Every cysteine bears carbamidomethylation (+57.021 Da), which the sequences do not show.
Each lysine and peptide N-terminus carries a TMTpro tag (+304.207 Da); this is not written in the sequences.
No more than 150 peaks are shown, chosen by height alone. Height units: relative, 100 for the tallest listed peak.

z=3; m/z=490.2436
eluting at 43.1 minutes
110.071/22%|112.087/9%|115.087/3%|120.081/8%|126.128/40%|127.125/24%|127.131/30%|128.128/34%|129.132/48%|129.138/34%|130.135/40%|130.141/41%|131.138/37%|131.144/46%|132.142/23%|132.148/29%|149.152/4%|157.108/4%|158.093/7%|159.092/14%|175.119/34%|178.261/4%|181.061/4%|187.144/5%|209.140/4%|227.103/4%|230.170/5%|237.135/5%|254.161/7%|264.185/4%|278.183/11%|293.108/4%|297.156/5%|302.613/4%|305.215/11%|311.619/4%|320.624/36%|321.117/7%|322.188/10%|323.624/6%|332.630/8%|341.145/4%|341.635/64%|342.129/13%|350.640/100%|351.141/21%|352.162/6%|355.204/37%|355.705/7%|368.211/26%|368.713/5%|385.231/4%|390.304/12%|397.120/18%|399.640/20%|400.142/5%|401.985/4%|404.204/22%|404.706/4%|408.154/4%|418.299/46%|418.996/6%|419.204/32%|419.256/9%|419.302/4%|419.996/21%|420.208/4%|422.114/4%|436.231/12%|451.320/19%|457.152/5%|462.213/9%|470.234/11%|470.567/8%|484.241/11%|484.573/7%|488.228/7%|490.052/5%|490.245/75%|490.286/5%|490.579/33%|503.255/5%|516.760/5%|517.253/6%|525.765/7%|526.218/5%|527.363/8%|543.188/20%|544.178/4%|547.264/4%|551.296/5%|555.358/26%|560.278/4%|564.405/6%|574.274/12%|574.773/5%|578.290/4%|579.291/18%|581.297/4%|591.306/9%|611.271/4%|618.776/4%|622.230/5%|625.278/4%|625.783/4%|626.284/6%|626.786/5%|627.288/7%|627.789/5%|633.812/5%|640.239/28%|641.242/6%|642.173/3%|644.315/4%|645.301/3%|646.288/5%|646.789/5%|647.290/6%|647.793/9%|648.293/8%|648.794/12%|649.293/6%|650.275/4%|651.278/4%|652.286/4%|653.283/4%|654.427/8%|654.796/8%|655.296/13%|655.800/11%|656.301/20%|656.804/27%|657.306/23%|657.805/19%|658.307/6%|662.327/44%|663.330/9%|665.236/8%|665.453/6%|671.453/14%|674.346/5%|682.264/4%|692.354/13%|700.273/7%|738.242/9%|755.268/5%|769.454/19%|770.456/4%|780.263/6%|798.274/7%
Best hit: LHVDPENFR with a calcium ion in place of two protons (+37.947 Da) (unlocalised)
Posterior probability: 90%
Other candidates: none
Measured neutral mass: 1467.709 Da
What each peak is: 110.071 Imm-H, 112.087 Imm-R-NH3, 120.081 Imm-F, 126.128 reporter ion, 127.125 reporter ion, 127.131 reporter ion, 128.128 reporter ion, 129.132 reporter ion, 129.138 reporter ion, 130.135 reporter ion, 130.141 reporter ion, 131.138 reporter ion, 131.144 reporter ion, 132.142 reporter ion, 132.148 reporter ion, 157.108 y1-H2O, 158.093 y1-NH3, 175.119 y1, 209.140 HV-CO internal, 237.135 HV internal, 278.183 b2^2, 293.108 y4-H2O^2, 305.215 tag ion, 322.188 y2, 341.635 y5-H2O^2, 342.129 y5-NH3^2, 350.640 y5^2, 351.141 y5^2+i, 352.162 HVD internal, 385.231 b4^2, 390.304 a1, 399.640 y6-NH3^2, 400.142 y6-NH3^2+i, 408.154 y6^2, 418.299 b1, 419.204 y3-NH3, 436.231 y3, 484.241 precursor-H2O^3, 484.573 precursor-H2O^3+i, 490.245 precursor^3, 490.579 precursor^3+i, 517.253 b6^2, 526.218 y8^2, 527.363 a2, 555.358 b2, 574.274 b7^2, 574.773 b7^2+i, 654.427 b3, 682.264 y5-H2O, 700.273 y5, 769.454 b4, 770.456 b4+i, 798.274 y6-NH3

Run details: Organism(s): Mus musculus. The sample: material: heart. The digestion used trypsin. Instrument: Orbitrap Fusion Lumos; fragmentation: HCD.